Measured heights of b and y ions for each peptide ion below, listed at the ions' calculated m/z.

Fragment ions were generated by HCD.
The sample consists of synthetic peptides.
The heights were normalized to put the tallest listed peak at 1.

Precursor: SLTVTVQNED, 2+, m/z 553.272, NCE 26
[
1. 134.045=0.091 y1
2. 201.123=0.409 b2
3. 302.171=0.145 b3
4. 729.414=0.261 b7
5. 804.373=0.273 y7
6. 843.457=0.062 b8
7. 905.421=1.000 y8
]

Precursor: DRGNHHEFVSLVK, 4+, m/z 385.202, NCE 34
[
1. 123.594=0.001 y2²⁺
2. 147.113=0.366 y1
3. 180.136=0.008 y3²⁺
4. 194.091=0.001 b5³⁺
5. 223.652=0.016 y4²⁺
6. 239.777=0.005 b6³⁺
7. 246.181=0.322 y2
8. 272.135=0.013 b2
9. 282.792=0.021 b7³⁺
10. 290.633=0.019 b5²⁺
11. 320.183=0.007 y8³⁺
12. 329.157=0.007 b3
13. 331.814=0.024 b8³⁺
14. 359.162=0.399 b6²⁺
15. 359.265=0.081 y3
16. 393.848=0.010 b10³⁺
17. 423.684=1.000 b7²⁺
18. 443.200=0.033 b4
19. 446.297=0.240 y4
20. 497.218=0.317 b8²⁺
21. 545.366=0.016 y5
22. 546.752=0.024 b9²⁺
23. 580.259=0.299 b5
24. 590.268=0.011 b10²⁺
25. 692.434=0.002 y6
26. 717.318=0.018 b6
27. 846.360=0.008 b7
28. 993.429=0.002 b8
]

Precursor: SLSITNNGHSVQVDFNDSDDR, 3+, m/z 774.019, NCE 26
[
1. 175.119=0.084 y1
2. 201.123=0.412 b2
3. 288.155=0.203 b3
4. 290.146=0.146 y2
5. 405.173=0.020 y3
6. 492.205=0.108 y4
7. 607.232=0.073 y5
8. 619.810=0.022 b12²⁺
9. 721.275=0.169 y6
10. 726.857=0.027 b14²⁺
11. 767.332=0.055 y13²⁺
12. 795.843=0.084 y14²⁺
13. 852.864=0.061 y15²⁺
14. 868.343=0.206 y7
15. 909.885=0.205 y16²⁺
16. 960.409=0.782 y17²⁺
17. 983.370=0.317 y8
18. 1016.951=0.218 y18²⁺
19. 1060.467=1.000 y19²⁺
20. 1082.438=0.174 y9
21. 1110.554=0.028 b11
22. 1210.497=0.132 y10
23. 1238.612=0.021 b12
24. 1309.566=0.022 y11
25. 1396.598=0.111 y12
]

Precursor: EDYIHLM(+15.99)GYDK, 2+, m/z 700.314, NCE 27
[
1. 147.113=0.295 y1
2. 245.077=0.413 b2
3. 262.140=0.281 y2
4. 408.140=0.691 b3
5. 425.203=0.054 y3
6. 440.205=0.380 y7²⁺
7. 482.225=0.245 y4
8. 496.747=0.157 y8²⁺
9. 521.224=0.077 b4
10. 578.279=0.524 y9²⁺
11. 629.260=0.312 y5
12. 635.792=0.208 y10²⁺
13. 658.283=0.280 b5
14. 742.344=0.500 y6
15. 771.367=0.181 b6
16. 879.403=1.000 y7
17. 918.403=0.080 b7
18. 975.424=0.040 b8
19. 992.487=0.203 y8
20. 1138.487=0.067 b9
21. 1155.550=0.073 y9
22. 1253.514=0.121 b10
23. 1270.577=0.011 y10
]

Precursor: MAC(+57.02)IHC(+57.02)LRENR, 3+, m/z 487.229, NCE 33
[
1. 175.119=0.073 y1
2. 203.085=0.101 b2
3. 287.656=0.009 y4²⁺
4. 289.162=0.161 y2
5. 344.198=0.013 y5²⁺
6. 363.116=0.103 b3
7. 418.204=0.021 y3
8. 424.214=0.130 y6²⁺
9. 492.743=0.540 y7²⁺
10. 521.741=0.005 b8²⁺
11. 549.285=0.429 y8²⁺
12. 574.306=0.004 y4
13. 586.262=0.007 b9²⁺
14. 629.301=0.978 y9²⁺
15. 643.284=0.003 b10²⁺
16. 664.819=1.000 y10²⁺
17. 687.390=0.008 y5
18. 847.420=0.011 y6
]

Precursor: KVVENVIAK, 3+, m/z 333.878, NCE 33
[
1. 147.113=0.916 y1
2. 218.150=1.000 y2
3. 228.171=0.073 b2
4. 327.239=0.262 b3
5. 331.234=0.358 y3
6. 430.302=0.043 y4
7. 456.282=0.121 b4
8. 544.345=0.100 y5
9. 570.325=0.111 b5
]

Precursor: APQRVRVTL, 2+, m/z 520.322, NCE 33
[
1. 132.102=0.452 y1
2. 169.097=0.216 b2
3. 233.150=0.652 y2
4. 297.156=0.036 b3
5. 332.218=0.051 y3
6. 354.717=1.000 b6²⁺
7. 372.248=0.087 y6²⁺
8. 404.251=0.170 b7²⁺
9. 436.277=0.127 y7²⁺
10. 453.257=0.256 b4
11. 454.775=0.834 b8²⁺
12. 484.804=0.633 y8²⁺
13. 488.319=0.239 y4
14. 552.325=0.187 b5
15. 587.388=0.505 y5
16. 743.489=0.064 y6
]

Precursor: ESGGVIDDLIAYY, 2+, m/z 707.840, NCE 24
[
1. 182.081=0.621 y1
2. 217.082=0.012 b2
3. 331.125=0.015 b4
4. 345.145=1.000 y2
5. 416.182=0.250 y3
6. 430.193=0.102 b5
7. 529.266=0.081 y4
8. 543.277=0.080 b6
9. 642.350=0.019 y5
10. 658.304=0.029 b7
11. 757.377=0.031 y6
12. 773.331=0.051 b8
13. 872.404=0.021 y7
14. 886.415=0.251 b9
15. 985.488=0.025 y8
16. 999.499=0.317 b10
17. 1070.536=0.870 b11
18. 1233.600=0.179 b12
]

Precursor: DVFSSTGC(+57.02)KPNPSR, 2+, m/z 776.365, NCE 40
[
1. 175.119=0.242 y1
2. 215.103=0.523 b2
3. 262.151=0.026 y2
4. 359.204=0.288 y3
5. 362.171=0.051 b3
6. 473.247=0.035 y4
7. 552.267=0.049 y10²⁺
8. 570.299=1.000 y5
9. 595.783=0.038 y11²⁺
10. 698.394=0.172 y6
11. 858.425=0.123 y7
12. 915.447=0.343 y8
13. 1016.494=0.255 y9
14. 1103.526=0.268 y10
15. 1190.558=0.317 y11
16. 1337.627=0.125 y12
]

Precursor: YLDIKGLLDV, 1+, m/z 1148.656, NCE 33
[
1. 233.113=0.018 y2
2. 277.155=0.202 b2
3. 392.182=1.000 b3
4. 505.266=0.118 b4
5. 633.361=0.033 b5
6. 644.398=0.243 y6
7. 690.382=0.296 b6
8. 757.482=0.060 y7
9. 803.466=0.204 b7
10. 872.509=0.034 y8
11. 916.550=0.085 b8
12. 1031.577=0.066 b9
]

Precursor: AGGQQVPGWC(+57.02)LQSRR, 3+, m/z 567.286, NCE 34
[
1. 129.066=0.058 b2
2. 175.119=0.069 y1
3. 186.087=0.082 b3
4. 314.146=0.070 b4
5. 410.216=0.011 y6²⁺
6. 442.204=0.022 b5
7. 503.256=0.022 y7²⁺
8. 531.767=0.039 y8²⁺
9. 541.273=0.015 b6
10. 580.293=1.000 y9²⁺
11. 629.827=0.271 y10²⁺
12. 693.857=0.267 y11²⁺
13. 695.347=0.005 b8
14. 757.886=0.028 y12²⁺
15. 786.397=0.055 y13²⁺
16. 814.907=0.065 y14²⁺
17. 819.425=0.010 y6
18. 1062.526=0.004 y8
19. 1159.579=0.016 y9
]

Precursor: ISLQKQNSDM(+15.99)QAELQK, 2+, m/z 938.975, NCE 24
[
1. 147.113=0.117 y1
2. 201.123=0.241 b2
3. 275.171=0.701 y2
4. 388.255=0.972 y3
5. 442.266=0.728 b4
6. 517.298=0.577 y4
7. 570.361=0.574 b5
8. 588.335=0.326 y5
9. 645.311=0.108 b11²⁺
10. 698.420=0.805 b6
11. 716.394=0.260 y6
12. 718.346=0.789 y12²⁺
13. 745.351=0.437 b13²⁺
14. 782.375=0.630 y13²⁺
15. 801.893=0.354 b14²⁺
16. 812.462=0.397 b7
17. 838.917=1.000 y14²⁺
18. 863.429=0.915 y7
19. 865.923=0.985 b15²⁺
20. 882.433=0.880 y15²⁺
21. 899.495=0.272 b8
22. 978.456=0.316 y8
23. 1014.521=0.814 b9
24. 1065.488=0.451 y9
25. 1161.557=0.157 b10
26. 1179.531=0.878 y10
27. 1289.615=0.276 b11
28. 1307.590=0.878 y11
29. 1360.653=0.154 b12
30. 1435.685=0.411 y12
31. 1489.695=0.357 b13
32. 1602.779=0.268 b14
]

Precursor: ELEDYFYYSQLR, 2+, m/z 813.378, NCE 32
[
1. 175.119=0.160 y1
2. 243.134=0.187 b2
3. 416.262=0.089 y3
4. 503.294=0.260 y4
5. 666.357=0.463 y5
6. 829.420=0.976 y6
7. 976.489=1.000 y7
8. 1139.552=0.475 y8
9. 1254.579=0.436 y9
10. 1383.622=0.335 y10
]